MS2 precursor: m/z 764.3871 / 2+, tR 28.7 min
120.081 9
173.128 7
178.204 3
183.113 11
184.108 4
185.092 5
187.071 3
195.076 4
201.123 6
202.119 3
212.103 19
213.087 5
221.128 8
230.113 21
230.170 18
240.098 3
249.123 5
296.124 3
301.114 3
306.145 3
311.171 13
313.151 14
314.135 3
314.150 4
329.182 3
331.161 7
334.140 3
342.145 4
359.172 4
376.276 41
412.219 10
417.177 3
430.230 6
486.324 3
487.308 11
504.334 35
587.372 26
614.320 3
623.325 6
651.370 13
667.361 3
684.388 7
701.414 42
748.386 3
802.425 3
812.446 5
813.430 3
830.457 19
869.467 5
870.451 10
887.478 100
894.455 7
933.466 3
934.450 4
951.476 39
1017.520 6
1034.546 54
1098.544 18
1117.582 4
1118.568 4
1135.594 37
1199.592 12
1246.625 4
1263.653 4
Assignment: VTQTFGENM[Oxidation]QK[TMT6plex]
Certainty: 0.99
Molecular formula: C62[13C]4H107N16[15N]O22S; Monoisotopic mass: 1526.7602 Da; Share of listed intensity explained: 78%; Bonds covered: 8 of 10; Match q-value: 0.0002; Source protein: Apolipoprotein A-IV (Apoa4, P06728); Taxon: Mus musculus; Neutral mass: 1526.760 Da; Residues the ladder does not order: V1-T2, E7-N8
Peak annotations:
120.081 9 Imm-F
173.128 7 a2
178.204 3 n/a
183.113 11 b2-H2O
184.108 4 n/a
185.092 5 n/a
187.071 3 n/a
195.076 4 n/a
201.123 6 b2
202.119 3 n/a
212.103 19 n/a
213.087 5 n/a
221.128 8 n/a
230.113 21 n/a
230.170 18 tag ion
240.098 3 n/a
249.123 5 n/a
296.124 3 n/a
301.114 3 GEN internal
306.145 3 TFG internal
311.171 13 b3-H2O
313.151 14 TQT-H2O internal
314.135 3 n/a
314.150 4 n/a
329.182 3 b3
331.161 7 TQT internal
334.140 3 FGE internal
342.145 4 n/a
359.172 4 n/a
376.276 41 y1
412.219 10 b4-H2O
417.177 3 n/a
430.230 6 b4
486.324 3 y2-H2O
487.308 11 y2-NH3
504.334 35 y2
587.372 26 y3-CH4SO
614.320 3 n/a
623.325 6 n/a
651.370 13 y3
667.361 3 n/a
684.388 7 n/a
701.414 42 y4-CH4SO
748.386 3 y4-NH3
802.425 3 n/a
812.446 5 n/a
813.430 3 n/a
830.457 19 y5-CH4SO
869.467 5 n/a
870.451 10 n/a
887.478 100 y6-CH4SO
894.455 7 y5
933.466 3 y6-H2O
934.450 4 y6-NH3
951.476 39 y6
1017.520 6 n/a
1034.546 54 y7-CH4SO
1098.544 18 y7
1117.582 4 n/a
1118.568 4 n/a
1135.594 37 y8-CH4SO
1199.592 12 y8
1246.625 4 n/a
1263.653 4 y9-CH4SO

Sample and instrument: The sample originates from Mus musculus. Experimental condition: run type: fraction series; material: liver; genotype: Hlcs floxed; time: 24 h fasted; tmt mix: eGFP-injected control and iCre-injected Hlcs liver knockout; fraction: 24. Digestion: trypsin. Run on Orbitrap Fusion Lumos, fragmented with HCD.